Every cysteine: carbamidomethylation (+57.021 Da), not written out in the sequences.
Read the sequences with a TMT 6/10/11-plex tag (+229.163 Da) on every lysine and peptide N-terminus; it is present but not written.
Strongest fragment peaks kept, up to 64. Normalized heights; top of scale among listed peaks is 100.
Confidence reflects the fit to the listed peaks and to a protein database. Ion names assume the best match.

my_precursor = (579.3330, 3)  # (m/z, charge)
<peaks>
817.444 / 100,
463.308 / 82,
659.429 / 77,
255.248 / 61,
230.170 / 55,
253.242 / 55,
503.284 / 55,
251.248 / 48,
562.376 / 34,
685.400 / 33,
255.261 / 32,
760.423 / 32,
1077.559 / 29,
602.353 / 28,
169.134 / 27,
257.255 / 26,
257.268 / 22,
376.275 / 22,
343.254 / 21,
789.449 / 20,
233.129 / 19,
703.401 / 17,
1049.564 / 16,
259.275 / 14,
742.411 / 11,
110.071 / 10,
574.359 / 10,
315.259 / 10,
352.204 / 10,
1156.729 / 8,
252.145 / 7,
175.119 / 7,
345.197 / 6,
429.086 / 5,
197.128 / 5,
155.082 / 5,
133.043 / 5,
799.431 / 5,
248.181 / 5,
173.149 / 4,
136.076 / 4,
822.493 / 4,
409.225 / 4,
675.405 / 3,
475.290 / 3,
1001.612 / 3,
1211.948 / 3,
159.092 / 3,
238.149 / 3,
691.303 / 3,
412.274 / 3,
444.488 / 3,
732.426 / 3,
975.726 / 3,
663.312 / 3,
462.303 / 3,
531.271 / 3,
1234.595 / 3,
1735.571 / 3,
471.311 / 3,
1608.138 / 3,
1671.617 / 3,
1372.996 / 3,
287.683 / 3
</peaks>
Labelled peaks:
133.04: imm. C(cam)
136.08: imm. Y
155.08: internal GP
169.13: internal PV-CO
197.13: internal PV
230.17: whole tag
315.26: a1
343.25: b1
376.28: y1
463.31: y2
475.29: a2
503.28: b2
562.38: y3
574.36: a3
602.35: b3
659.43: y4
675.41: a4
703.40: b4
732.43: a5
742.41: b5-H2O
760.42: b5
789.45: a6
799.43: b6-H2O
817.44: b6
822.49: y5
1049.56: a8
1077.56: b8
Ranking:
* ICVTGGPYPVSK, probability 0.99
Theoretical neutral mass: 1734.9744 Da; Matched intensity: 61%; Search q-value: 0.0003; Protein match: Retinol dehydrogenase 7-like (A0A3Q2CP54); Location: 169-180; Measured neutral mass: 1734.977 Da

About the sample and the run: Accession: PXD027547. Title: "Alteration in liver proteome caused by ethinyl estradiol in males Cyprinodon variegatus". Species of origin: Cyprinodon variegatus. Conditions of this sample: run type: fraction series; material: liver; sex: male; TMT mix: 5 ethinyl estradiol 100 ng/L pools and 5 solvent control (DMSO) pools; time: 7 days exposure. Proteins were proteolysed with trypsin. The instrument used was LTQ Orbitrap Elite.